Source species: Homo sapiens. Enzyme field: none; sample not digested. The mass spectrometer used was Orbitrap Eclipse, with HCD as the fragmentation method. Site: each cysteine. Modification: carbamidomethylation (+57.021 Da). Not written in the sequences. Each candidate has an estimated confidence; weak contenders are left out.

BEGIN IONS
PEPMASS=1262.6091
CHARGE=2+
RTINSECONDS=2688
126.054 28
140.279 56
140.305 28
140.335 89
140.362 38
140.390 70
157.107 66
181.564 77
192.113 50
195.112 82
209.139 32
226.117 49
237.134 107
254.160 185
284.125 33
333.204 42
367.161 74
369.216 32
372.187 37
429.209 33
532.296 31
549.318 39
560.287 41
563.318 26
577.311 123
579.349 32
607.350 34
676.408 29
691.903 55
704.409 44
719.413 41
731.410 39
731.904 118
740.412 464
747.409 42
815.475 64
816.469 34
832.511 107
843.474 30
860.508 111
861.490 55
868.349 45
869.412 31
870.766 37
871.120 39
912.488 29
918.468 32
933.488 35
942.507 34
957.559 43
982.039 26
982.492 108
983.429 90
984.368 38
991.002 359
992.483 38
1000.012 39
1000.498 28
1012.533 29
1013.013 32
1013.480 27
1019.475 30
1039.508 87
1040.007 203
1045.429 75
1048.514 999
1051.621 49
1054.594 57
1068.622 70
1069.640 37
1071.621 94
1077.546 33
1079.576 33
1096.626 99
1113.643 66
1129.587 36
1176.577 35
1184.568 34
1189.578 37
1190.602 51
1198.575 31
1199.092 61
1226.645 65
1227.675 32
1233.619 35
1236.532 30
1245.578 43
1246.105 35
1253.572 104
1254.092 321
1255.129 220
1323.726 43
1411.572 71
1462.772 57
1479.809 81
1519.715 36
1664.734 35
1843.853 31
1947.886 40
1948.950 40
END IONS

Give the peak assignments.
372.187 → y3 +PQQ
429.209 → y4 +G
1045.429 → y10
1411.572 → y14
1664.734 → y16 +PR
1947.886 → y19 +GLL
1184.568 → y23++
254.160 → b2 +RP
577.311 → b5 +PPE
747.409 → b7 +GL
860.508 → b8 +L
957.559 → b9 +P
1113.643 → b10 +R
1479.809 → b14
740.412 → b14++
933.488 → b18++
991.002 → b19++ +D
1048.514 → b20++ +D
1189.578 → b23++ +GPQ
237.134 → b2-NH3
333.204 → b3-H2O
560.287 → b5-NH3
843.474 → b8-NH3
1096.626 → b10-NH3
1462.772 → b14-NH3
731.410 → b14-H2O++
731.904 → b14-NH3++
982.492 → b19-NH3++
1039.508 → b20-H2O++
1040.007 → b20-NH3++
549.318 → a5
832.511 → a8
1254.092 → parent-NH3++
195.112 → int(PP)
226.117 → int(PQ)
284.125 → int(PEG)
367.161 → int(PPGD)
607.350 → int(PPEGLL)

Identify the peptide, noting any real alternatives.
RPPPEGLLPRPPGDSGNQDDGPQQ
Match probability: 0.99